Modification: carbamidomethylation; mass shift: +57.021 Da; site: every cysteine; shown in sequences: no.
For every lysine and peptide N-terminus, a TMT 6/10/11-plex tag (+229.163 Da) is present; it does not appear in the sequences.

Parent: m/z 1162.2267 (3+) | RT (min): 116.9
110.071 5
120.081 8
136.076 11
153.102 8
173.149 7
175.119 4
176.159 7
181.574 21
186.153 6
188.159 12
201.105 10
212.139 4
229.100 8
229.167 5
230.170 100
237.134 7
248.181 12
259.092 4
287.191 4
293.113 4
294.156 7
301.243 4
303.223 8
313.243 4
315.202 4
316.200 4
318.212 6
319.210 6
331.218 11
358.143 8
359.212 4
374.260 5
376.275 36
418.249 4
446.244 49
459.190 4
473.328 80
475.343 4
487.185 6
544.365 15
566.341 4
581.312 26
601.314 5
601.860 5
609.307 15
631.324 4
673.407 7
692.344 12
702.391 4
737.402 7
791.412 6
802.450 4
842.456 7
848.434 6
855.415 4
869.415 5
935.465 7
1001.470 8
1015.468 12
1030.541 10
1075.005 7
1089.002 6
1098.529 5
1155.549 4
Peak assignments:
376.275  y1 +K
473.328  y2 +P
544.365  y3 +A
673.407  y4 +E
802.450  y5 +E
1030.541  y7 +PM
331.218  b1 +T
446.244  b2 +D
609.307  b3 +Y
855.415  b5 +M(+15.99)V
692.344  b4-CH4SO
791.412  b5-CH4SO
848.434  b6-CH4SO
935.465  b7-CH4SO
1098.529  b8-CH4SO
1155.549  b9-CH4SO
303.223  a1
418.249  a2
581.312  a3
201.105  internal PM-CO
229.100  internal PM
259.092  internal EE
293.113  internal EY
358.143  internal PME
459.190  internal TPME
487.185  internal PMEE
120.081  F immonium
136.076  Y immonium
230.170  whole tag
Call: TDYM(+15.99)VGSYGPRAEEYEFLTPMEEAPK
Estimated confidence: 90%
Modified residues: oxidation on M4; Precursor mass error: -1.1 ppm; Intensity explained: 68%; Backbone bonds with an ion: 10 of 25; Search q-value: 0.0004; Protein: Rho GDP-dissociation inhibitor 1 (Arhgdia, Q99PT1); Protein positions: 142-167; Protein's organism: Mus musculus; Observed mass: 3483.658 Da; Residues whose order the peaks leave open: M4-V5, G6-T19, P20-M21

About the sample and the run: Biological source: Mus musculus. Conditions of this sample: strain: C57BL/6J background; material: hippocampus; time: postnatal day 20; extract: total proteome (phospho-enrichment flow-through), high-pH reversed-phase fraction; tmt mix: 5 control and 5 Ndr1/2 double knockout hippocampi; fraction: high-pH fraction 4. The digest was prepared with trypsin. Tandem mass spectra were obtained on Orbitrap Eclipse by means of HCD fragmentation.